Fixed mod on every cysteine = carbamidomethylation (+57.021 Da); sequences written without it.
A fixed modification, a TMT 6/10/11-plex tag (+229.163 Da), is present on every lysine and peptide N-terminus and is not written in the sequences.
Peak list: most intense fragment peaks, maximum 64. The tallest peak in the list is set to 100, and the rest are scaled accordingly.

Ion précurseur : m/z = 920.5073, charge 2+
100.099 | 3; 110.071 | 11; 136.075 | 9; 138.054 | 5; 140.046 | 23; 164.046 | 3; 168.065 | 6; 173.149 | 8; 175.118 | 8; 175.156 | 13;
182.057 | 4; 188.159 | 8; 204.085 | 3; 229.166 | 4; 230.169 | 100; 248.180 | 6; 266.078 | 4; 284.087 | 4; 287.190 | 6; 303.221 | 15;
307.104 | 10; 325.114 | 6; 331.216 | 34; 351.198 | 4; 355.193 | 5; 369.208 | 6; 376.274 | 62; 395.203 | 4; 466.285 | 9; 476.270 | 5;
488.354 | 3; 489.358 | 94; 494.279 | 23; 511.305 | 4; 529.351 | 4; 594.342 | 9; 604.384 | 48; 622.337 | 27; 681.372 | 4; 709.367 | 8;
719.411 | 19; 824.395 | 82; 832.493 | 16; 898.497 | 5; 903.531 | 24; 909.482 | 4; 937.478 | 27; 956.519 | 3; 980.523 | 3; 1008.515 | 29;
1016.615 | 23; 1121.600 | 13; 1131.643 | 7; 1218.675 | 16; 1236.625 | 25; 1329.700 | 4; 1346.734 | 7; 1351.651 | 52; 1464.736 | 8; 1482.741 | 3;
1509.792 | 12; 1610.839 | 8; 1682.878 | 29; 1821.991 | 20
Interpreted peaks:
m/z 230.169: whole tag
m/z 489.358: y2
m/z 824.395: b5
m/z 376.274: y1
m/z 1351.651: b10
m/z 604.384: y3
m/z 331.216: b1
m/z 1008.515: b7
m/z 937.478: b6
m/z 622.337: b3
m/z 1236.625: b9
m/z 903.531: y6
m/z 1016.615: y7
m/z 494.279: b2
m/z 719.411: y4
m/z 832.493: y5
m/z 1218.675: y9
m/z 303.221: a1
m/z 1121.600: b8
m/z 1509.792: y11
m/z 136.075: Imm-Y
m/z 466.285: a2
m/z 594.342: a3
m/z 709.367: b4
m/z 1464.736: b11
m/z 1131.643: y8
m/z 1346.734: y10
m/z 476.270: b2-H2O
m/z 1329.700: y10-NH3
m/z 909.482: a6
m/z 681.372: a4
m/z 980.523: a7
Peptide call: TYQSDIALDDIK [99%]
Explained intensity: 78% | Source protein: MAM and LDL-receptor class A domain-containing protein (NEMVEDRAFT_v1g239043, A7RL31) | Location: 3829-3840 | Taxon: Nematostella vectensis | Measured neutral mass: 1839.000 Da | Stretches of unproven order: none

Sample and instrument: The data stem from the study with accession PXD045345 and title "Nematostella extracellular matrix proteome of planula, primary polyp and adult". The sample was prepared from Nematostella vectensis. Recorded for this sample: material: decellularized mesoglea (extracellular matrix). The peptides result from digestion with trypsin. Instrument | Q Exactive.